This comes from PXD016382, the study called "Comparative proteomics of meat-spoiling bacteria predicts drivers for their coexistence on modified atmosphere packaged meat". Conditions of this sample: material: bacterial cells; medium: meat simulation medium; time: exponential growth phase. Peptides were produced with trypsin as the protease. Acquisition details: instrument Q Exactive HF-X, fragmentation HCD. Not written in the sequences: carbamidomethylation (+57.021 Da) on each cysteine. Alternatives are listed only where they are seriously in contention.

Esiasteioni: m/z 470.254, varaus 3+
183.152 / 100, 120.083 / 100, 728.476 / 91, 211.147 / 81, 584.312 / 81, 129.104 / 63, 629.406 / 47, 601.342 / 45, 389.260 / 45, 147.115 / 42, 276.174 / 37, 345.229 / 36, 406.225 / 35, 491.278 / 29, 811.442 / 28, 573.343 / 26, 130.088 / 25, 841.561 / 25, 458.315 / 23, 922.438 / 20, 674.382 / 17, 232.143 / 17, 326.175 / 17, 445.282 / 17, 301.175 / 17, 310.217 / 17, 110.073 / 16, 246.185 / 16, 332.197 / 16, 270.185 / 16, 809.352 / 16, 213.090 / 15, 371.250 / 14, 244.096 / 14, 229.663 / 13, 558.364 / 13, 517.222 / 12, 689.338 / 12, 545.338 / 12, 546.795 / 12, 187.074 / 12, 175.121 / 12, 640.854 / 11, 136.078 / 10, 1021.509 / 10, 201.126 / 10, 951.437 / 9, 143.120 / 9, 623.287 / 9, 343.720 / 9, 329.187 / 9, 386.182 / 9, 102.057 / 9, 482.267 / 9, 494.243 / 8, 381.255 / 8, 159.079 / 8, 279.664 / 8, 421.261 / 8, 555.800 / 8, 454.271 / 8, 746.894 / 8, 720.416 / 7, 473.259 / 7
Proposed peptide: KMNVSEFDILGR (confident)
Modified residues: none
Molecular formula: C61H101N17O19S
Share of listed intensity explained: 18%
Bond coverage: 7 of 11
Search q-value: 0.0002
Protein match: DNA topoisomerase 4 subunit A (parC, A0AAW9JUK9)
Organism: Carnobacterium maltaromaticum
Measured neutral mass: 1407.740 Da
Order not fixed by the main ion series: K1-V4, S5-E6
Fragment assignments: imm(E) (102.057); imm(F) (120.083); y1 (175.121); y4(2+) (229.663); y2 (232.143); y3 (345.229); y4 (458.315); b4 (473.259); y5 (573.343); b6 (689.338); y6 (720.416); b8 (951.437)
Further peaks fit a co-eluting peptide: FKLPDIGEGIHEGEIVK/4 at m/z 471.02, with y1 (147.115); y2 (246.185); b2 (276.174); b3 (389.260); y5 (545.338); b5 (601.342); y6 (674.382); y7 (811.442)